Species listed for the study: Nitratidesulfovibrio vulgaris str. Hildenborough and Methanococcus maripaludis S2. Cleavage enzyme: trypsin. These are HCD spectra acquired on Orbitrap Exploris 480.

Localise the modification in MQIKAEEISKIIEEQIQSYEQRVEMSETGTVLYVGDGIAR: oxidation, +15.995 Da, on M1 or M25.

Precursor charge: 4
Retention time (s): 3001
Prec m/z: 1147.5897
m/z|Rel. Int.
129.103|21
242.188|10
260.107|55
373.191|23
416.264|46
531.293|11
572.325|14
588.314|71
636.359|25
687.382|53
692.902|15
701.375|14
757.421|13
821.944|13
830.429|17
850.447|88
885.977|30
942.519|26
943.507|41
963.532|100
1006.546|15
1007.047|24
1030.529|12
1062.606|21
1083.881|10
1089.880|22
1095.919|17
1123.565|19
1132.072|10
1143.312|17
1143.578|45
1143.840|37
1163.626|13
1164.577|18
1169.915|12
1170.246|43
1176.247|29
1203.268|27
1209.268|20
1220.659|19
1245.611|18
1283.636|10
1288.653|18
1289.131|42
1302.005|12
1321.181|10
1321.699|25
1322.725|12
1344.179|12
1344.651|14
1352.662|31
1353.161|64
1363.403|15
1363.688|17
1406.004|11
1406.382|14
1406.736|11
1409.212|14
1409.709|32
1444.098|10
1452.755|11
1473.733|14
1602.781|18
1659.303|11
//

site: M25 | peptide: MQIKAEEISKIIEEQIQSYEQRVEM(+15.99)SETGTVLYVGDGIAR. Agreement with b2 at 260.107, b8 at 943.507 and y24++ at 1352.662 is found for M25 but not for M1.

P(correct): 0.99
Ion assignments: 963.532: y9, 850.447: y8, 588.314: y6, 1353.161: y24++ iso1, 260.107: b2, 687.382: y7, 416.264: y4, 943.507: b8, 1409.709: y25++ iso1, 1352.662: y24++, 885.977: b15++, 942.519: b16++, 636.359: b11++, 1321.699: y13, 1007.047: b17++ iso1, 373.191: b3, 1062.606: y10, 1220.659: y12, 1143.312: prec-NH3++++, 1006.546: b17++, 692.902: b12++, 1409.212: y25++, 572.325: b5, 701.375: b6, 821.944: b14++, 757.421: b13++, 1030.529: b9, 531.293: y5, 242.188: int. IK